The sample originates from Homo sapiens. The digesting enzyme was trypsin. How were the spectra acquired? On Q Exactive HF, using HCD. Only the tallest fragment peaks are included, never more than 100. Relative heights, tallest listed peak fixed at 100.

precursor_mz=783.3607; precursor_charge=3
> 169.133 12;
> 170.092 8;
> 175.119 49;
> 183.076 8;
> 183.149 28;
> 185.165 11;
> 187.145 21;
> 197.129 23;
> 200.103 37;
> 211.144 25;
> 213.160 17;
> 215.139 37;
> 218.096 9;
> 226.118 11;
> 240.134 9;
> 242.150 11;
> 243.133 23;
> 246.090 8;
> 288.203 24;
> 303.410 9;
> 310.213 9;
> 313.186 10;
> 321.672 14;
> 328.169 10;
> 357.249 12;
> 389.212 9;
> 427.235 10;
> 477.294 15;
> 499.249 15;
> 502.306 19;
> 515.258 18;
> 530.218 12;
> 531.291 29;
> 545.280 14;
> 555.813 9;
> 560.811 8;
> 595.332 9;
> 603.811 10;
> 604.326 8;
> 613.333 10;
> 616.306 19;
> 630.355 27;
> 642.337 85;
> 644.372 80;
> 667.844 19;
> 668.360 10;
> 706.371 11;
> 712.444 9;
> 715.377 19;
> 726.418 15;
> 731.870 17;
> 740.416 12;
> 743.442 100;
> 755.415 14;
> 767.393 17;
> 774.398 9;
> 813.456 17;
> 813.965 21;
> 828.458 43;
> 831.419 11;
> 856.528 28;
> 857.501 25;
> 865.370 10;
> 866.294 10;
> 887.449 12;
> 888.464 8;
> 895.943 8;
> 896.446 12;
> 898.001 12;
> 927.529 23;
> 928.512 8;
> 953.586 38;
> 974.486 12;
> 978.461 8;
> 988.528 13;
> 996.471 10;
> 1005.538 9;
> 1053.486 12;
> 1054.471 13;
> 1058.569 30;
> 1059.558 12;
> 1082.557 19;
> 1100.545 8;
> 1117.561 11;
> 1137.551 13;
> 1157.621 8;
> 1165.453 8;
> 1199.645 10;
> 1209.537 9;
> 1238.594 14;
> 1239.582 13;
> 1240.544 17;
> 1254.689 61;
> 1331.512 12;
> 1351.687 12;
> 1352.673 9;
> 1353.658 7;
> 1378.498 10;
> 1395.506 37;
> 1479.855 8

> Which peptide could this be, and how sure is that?
NMFHPM(ox)DFEDDPLVLNEIR
P(correct): 0.99

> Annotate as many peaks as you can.
y1: 175.119
y2: 288.203
y4: 531.291
y5: 644.372
y6: 743.442
y7: 856.528
y8: 953.586
y8^2: 477.294
y16^2: 978.461
b2: 246.090
b4: 530.218
b9: 1165.453
b11: 1395.506
y6-17: 726.418
a2: 218.096
int(PLV): 310.213

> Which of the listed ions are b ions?
b2, b4, b9 and b11.